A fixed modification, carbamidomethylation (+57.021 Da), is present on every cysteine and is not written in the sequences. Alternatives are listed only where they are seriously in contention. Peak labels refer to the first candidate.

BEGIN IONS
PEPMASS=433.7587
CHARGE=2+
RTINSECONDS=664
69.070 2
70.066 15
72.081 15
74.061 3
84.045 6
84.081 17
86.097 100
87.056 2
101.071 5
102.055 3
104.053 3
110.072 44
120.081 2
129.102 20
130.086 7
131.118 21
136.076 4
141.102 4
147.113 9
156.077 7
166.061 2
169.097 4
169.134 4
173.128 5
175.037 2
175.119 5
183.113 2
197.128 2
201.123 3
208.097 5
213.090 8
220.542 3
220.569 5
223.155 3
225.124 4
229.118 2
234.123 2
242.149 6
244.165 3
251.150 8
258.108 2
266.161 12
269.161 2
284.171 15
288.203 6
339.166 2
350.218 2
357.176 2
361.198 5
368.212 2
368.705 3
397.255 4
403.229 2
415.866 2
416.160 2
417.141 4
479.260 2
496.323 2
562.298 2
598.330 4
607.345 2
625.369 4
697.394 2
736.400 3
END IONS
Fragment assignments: y1 +K at 147.113; y2 +H at 284.171; y3 +L at 397.255; y4 +V at 496.323; y5 +E at 625.369; b2 +LQ at 242.149; y1-H2O at 129.102; y1-NH3 at 130.086; y2-H2O at 266.161; y6-NH3 at 736.400; y6-H2O++ at 368.212; y6-NH3++ at 368.705; b2-NH3 at 225.124; internal EV-CO at 201.123; internal LH-CO at 223.155; internal EV at 229.118; internal LH at 251.150; internal QE at 258.108; internal QEV-H2O at 339.166; internal VLH at 350.218; internal QEV at 357.176; internal EVLH at 479.260; immonium V at 72.081; immonium E-H2O at 84.045; immonium K-NH3 at 84.081; immonium L/I at 86.097; immonium Q at 101.071; immonium E at 102.055; immonium H at 110.072
First choice: LQEVLHK (0.99)
Modified residues: none; Molecular formula: C39H67N11O11; Precursor mass error: +0.8 ppm; Matched intensity: 68%; Backbone bonds with an ion: 5 of 6; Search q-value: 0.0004; Organism: Saccharomyces cerevisiae; Observed mass: 865.503 Da; Order not fixed by the main ion series: L1-Q2

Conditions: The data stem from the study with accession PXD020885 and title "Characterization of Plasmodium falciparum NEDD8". Species: Saccharomyces cerevisiae. Conditions of this sample: strain: BY4741; material: anti-HA immunoprecipitate of cell lysate; genotype: rub1 deletion expressing HA-tagged P. falciparum NEDD8; treatment: anti-HA immunoprecipitation; medium: YPD; extract: in-gel tryptic digest. Protease used: trypsin. Spectra from Q Exactive HF, fragmentation method HCD.